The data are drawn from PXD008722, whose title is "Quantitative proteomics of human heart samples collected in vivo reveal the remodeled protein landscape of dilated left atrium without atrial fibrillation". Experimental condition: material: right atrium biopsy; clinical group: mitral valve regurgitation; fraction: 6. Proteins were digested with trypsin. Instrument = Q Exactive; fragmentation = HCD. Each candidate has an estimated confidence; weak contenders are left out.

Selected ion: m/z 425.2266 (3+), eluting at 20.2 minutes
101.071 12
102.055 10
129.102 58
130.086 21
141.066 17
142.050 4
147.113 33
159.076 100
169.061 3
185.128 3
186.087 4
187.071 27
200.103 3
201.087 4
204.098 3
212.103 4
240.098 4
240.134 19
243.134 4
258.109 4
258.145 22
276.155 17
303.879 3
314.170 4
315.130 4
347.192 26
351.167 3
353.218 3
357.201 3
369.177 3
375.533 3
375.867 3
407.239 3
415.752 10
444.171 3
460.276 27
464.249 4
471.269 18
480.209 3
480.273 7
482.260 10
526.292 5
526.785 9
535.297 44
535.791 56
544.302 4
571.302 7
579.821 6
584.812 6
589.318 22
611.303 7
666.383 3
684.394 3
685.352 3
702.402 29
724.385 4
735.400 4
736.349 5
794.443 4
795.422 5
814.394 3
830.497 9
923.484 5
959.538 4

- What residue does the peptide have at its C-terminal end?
  The residue is lysine (K).

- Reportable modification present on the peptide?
  No.

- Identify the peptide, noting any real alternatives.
  DAQEKLELAEK - 99%

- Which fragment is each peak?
  101.071 (imm. Q) | 102.055 (imm. E) | 129.102 (y(1)-H2O) | 130.086 (y(1)-NH3) | 147.113 (y(1)) | 159.076 (a(2)) | 169.061 (b(2)-H2O) | 185.128 (int. LA) | 187.071 (b(2)) | 200.103 (int. AQ) | 201.087 (int. AE) | 240.098 (int. QE-H2O) | 243.134 (int. LE) | 258.109 (int. QE) | 258.145 (y(2)-H2O) | 276.155 (y(2)) | 314.170 (int. ELA) | 315.130 (b(3)) | 347.192 (y(3)) | 407.239 (y(7)-NH3²⁺) | 415.752 (y(7)²⁺) | 444.171 (b(4)) | 460.276 (y(4)) | 471.269 (y(8)-H2O²⁺) | 480.273 (y(8)²⁺) | 535.297 (y(9)-H2O²⁺) | 535.791 (y(9)-NH3²⁺) | 544.302 (y(9)²⁺) | 571.302 (y(5)-H2O) | 579.821 (y(10)²⁺) | 589.318 (y(5)) | 684.394 (y(6)-H2O) | 685.352 (b(6)) | 702.402 (y(6)) | 814.394 (b(7)) | 830.497 (y(7)) | 959.538 (y(8))

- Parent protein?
  Tropomyosin alpha-3 chain (TPM3, P06753), residues 67 to 77 (other genes whose proteins hold it: 1).